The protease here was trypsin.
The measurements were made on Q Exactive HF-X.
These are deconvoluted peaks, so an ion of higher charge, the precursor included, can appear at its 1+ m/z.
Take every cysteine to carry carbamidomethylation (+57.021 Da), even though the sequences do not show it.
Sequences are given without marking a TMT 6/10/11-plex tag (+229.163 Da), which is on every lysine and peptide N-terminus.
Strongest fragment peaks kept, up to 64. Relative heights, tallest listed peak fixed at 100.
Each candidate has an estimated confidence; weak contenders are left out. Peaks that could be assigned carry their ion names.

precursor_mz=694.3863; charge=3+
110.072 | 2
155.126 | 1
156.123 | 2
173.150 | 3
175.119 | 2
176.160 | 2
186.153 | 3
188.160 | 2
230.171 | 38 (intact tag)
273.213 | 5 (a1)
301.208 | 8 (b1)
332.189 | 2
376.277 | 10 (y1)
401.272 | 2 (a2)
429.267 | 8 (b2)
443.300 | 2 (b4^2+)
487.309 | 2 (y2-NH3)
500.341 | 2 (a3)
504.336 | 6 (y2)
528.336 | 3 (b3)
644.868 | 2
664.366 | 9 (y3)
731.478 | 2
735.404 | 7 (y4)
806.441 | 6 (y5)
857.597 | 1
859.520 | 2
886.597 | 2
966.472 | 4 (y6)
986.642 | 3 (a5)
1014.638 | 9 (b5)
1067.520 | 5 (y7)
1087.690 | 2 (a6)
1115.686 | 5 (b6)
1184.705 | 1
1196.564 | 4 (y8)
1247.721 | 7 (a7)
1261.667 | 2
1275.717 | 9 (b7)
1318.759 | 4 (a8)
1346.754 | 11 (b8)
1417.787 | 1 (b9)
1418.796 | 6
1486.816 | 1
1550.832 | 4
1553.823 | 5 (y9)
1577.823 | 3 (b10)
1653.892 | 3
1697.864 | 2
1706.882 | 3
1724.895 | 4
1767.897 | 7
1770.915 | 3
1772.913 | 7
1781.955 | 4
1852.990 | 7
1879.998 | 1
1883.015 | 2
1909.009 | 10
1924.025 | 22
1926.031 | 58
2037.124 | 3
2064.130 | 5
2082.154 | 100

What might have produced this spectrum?
AQVKETCAACQK
Confidence: 99%

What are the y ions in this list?
y1, y2, y3, y4, y5, y6, y7, y8 and y9.

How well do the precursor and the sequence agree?
The theoretical value, m/z 694.3865, yields a relative error of -0.3 ppm.